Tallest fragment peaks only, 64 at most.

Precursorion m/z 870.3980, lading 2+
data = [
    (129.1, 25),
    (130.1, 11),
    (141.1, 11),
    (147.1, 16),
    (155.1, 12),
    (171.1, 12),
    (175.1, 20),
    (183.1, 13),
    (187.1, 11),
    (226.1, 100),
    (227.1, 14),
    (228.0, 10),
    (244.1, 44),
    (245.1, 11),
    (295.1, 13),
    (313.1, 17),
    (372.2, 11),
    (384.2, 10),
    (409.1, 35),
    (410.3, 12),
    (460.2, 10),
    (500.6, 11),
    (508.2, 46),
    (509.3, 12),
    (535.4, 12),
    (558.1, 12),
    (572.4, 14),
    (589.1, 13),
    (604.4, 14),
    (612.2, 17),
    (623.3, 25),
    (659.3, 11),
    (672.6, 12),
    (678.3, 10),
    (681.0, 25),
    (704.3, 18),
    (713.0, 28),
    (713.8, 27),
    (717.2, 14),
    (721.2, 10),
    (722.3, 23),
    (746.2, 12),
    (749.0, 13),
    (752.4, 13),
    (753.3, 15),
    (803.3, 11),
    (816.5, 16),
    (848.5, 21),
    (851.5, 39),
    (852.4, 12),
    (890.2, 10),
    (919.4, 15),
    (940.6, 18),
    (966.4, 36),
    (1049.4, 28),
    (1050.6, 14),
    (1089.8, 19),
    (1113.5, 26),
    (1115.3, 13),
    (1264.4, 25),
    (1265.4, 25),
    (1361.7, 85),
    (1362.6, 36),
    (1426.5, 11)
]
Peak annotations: 175.1 -> y1 +R | 409.1 -> y3 +FS | 508.2 -> y4 +V | 623.3 -> y5 +D | 722.3 -> y6 +V | 851.5 -> y7 +E | 966.4 -> y8 +D | 1113.5 -> y9 +M(ox) | 749.0 -> y13^2+ | 244.1 -> b3 +GSV | 226.1 -> b3-18 | 384.2 -> a5 | 704.3 -> y6-18 or y12-18^2+ | 410.3 -> y3 isotope | 509.3 -> y4 isotope | 852.4 -> y7 isotope
Top candidate: GSVAPSQM(ox)DEVDVFSR (high)
PTMs: oxidation on M8
Mass error: -1.0 ppm
Intensity explained: 37%
Organism: Mus musculus
Neutral mass: 1738.781 Da
Stretches of unproven order: G1-V3, A4-Q7, F14-S15

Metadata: Sampled organism(s): Mus musculus. The sample: material: endothelial cells. These spectra were measured on Orbitrap Fusion Lumos. Low-resolution MS/MS; allow 0.5 m/z on fragment masses.